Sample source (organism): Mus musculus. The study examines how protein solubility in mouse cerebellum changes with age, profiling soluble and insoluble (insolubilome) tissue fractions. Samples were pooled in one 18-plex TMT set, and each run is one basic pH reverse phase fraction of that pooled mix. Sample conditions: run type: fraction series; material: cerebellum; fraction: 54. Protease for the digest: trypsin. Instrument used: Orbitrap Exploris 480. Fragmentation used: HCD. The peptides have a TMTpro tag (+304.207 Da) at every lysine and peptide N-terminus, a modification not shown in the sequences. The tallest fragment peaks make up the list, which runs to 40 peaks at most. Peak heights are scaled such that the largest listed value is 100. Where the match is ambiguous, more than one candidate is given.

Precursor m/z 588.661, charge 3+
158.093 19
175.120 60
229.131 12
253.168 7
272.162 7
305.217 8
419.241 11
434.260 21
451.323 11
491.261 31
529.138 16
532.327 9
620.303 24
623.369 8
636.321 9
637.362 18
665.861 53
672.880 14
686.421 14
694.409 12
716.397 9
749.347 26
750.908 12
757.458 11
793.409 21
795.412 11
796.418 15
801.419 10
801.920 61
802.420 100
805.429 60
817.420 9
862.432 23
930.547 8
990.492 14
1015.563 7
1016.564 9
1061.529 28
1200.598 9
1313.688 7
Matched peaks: 175.12 [y1], 491.26 [y5], 620.30 [y6], 749.35 [y7], 862.43 [y8], 990.49 [y9], 1061.53 [y10], 665.86 [y12^2], 434.26 [b1], 637.36 [b8^2], 672.88 [b9^2], 716.40 [b10^2], 158.09 [y1-NH3], 229.13 [y2-NH3], 1200.60 [y11-NH3], 1313.69 [y12-NH3], 686.42 [b3-NH3], 757.46 [b4-NH3], 750.91 [b11-H2O^2], 305.22 [tag ion]
Proposed peptides:
1) ELRAQLEEASSAR: 99%
PTMs: only the fixed ones | Elemental formula: C67[13C]7H127N21[15N]2O26 | Monoisotopic mass: 1762.9498 Da | Protein's organism: Mus musculus | Observed mass: 1762.961 Da | Order not shown by the fragments: L2-R3, S11-A12